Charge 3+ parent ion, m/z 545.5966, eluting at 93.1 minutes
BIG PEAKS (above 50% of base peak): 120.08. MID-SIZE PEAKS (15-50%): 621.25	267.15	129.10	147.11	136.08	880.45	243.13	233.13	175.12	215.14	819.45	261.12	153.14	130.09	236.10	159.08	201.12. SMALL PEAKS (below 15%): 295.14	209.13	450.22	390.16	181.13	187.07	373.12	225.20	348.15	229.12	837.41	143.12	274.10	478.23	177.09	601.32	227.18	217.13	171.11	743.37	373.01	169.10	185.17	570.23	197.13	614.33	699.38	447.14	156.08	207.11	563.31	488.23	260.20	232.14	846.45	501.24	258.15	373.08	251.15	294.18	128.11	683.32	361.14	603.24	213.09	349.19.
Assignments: 147.11 y1; 450.22 y4; 563.31 y5; 251.15 b2; 570.23 b5; 683.32 b6; 129.10 y1-H2O; 130.09 y1-NH3; 258.15 y2-H2O
Possible sequences:
- LHGDM[Oxidation]LEM[Oxidation]ILSSEK, good, 90%
PTMs: oxidation on M5 and oxidation on M8 | Molecular formula: C68H115N17O25S2 | Precursor mass error: -0.7 ppm | Bonds covered: 6 of 13 | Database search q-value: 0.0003

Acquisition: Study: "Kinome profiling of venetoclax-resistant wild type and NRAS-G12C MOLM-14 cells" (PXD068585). Sample source (organism): Homo sapiens. Conditions of this sample: strain: MOLM-14; material: cells; genotype: NRAS G12C; extract: multiplexed kinase inhibitor bead enrichment. Peptides were generated by digestion with trypsin. Tandem mass spectra were obtained on Q Exactive HF by means of HCD fragmentation.